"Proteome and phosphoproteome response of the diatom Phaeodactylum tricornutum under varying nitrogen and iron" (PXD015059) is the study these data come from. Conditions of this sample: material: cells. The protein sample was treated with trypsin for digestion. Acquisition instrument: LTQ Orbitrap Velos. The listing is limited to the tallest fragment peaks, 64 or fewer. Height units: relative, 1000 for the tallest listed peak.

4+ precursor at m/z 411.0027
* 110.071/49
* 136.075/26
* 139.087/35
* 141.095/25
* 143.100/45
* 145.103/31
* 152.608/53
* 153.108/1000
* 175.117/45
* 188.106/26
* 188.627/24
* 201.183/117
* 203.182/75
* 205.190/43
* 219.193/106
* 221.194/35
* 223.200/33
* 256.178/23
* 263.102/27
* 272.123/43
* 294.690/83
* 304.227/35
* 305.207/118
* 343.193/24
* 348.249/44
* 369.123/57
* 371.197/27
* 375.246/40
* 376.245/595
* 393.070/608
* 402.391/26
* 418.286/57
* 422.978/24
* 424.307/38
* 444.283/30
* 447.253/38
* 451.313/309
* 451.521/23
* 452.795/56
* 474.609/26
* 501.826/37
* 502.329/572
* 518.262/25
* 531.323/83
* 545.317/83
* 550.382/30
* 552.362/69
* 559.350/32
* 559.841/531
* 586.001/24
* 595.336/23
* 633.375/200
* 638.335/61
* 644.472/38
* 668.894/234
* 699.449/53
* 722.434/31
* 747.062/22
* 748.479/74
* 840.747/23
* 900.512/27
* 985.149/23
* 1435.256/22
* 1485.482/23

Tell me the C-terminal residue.
Lysine, symbol K.

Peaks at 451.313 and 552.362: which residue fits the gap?
The difference is 101.049, which corresponds to threonine (T), residue mass 101.048.

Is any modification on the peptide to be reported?
Yes. The peptide carries the following: an iTRAQ 8-plex tag on the N-terminus and an iTRAQ 8-plex tag on K9.

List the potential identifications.
[iTRAQ8plex]-AFDVRPVTK[iTRAQ8plex]
P(correct): 99%

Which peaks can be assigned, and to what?
internal FD	263.102
a1	348.249
b1	376.245
y5-NH3++	444.283
b5++	447.253
y1	451.313
y5++	452.795
y6++	502.329
b7++	545.317
y2	552.362
y7++	559.841
y8++	633.375
b3	638.335
y4	748.479

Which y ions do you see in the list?
y1, y2, y4, y5, y6, y7 and y8.

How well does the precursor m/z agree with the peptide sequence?
The m/z calculates to 411.0041, so the error is -3.3 ppm.

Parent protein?
NAD(P) transhydrogenase, mitochondrial (PHATRDRAFT_23552, B7GC36), residues 242 to 250.

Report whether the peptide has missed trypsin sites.
No missed cleavages.